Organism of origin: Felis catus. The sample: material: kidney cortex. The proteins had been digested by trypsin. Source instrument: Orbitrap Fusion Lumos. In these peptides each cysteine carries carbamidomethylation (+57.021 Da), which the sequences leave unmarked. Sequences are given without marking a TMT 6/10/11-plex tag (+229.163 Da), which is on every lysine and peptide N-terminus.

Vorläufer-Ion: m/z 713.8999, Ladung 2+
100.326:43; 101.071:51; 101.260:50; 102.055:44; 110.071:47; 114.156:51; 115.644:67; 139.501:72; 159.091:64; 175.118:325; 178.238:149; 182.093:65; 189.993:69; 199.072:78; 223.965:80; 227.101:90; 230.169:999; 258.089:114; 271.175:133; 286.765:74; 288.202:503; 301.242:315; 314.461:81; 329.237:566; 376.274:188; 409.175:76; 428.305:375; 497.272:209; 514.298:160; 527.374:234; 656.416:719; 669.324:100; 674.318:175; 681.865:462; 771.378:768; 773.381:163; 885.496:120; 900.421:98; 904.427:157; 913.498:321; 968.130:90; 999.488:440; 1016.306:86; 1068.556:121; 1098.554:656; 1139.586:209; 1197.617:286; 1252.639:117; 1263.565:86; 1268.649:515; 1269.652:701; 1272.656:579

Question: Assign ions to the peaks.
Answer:
| m/z | ion |
|---|---|
| 175.118 | y1 |
| 288.202 | y2 |
| 514.298 | y4 |
| 771.378 | y6 |
| 900.421 | y7 |
| 999.488 | y8 |
| 1098.554 | y9 |
| 329.237 | b1 |
| 428.305 | b2 |
| 527.374 | b3 |
| 656.416 | b4 |
| 913.498 | b6 |
| 1139.586 | b8 |
| 271.175 | y2-NH3 |
| 497.272 | y4-NH3 |
| 301.242 | a1 |
| 227.101 | EP internal |
| 258.089 | PC internal |
| 102.055 | imm E |
| 230.169 | intact tag |

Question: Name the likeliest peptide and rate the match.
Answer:
1. VVVEPCPELR: 99%

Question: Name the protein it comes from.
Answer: CAF17 C-terminal domain-containing protein (IBA57, A0ABI7ZZ04), residues 257 to 266.

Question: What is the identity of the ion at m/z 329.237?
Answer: m/z 329.237 = b1; the first residue (V), charge 1+.

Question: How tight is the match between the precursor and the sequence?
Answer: theoretical_mz=713.8999; error=0.0 ppm.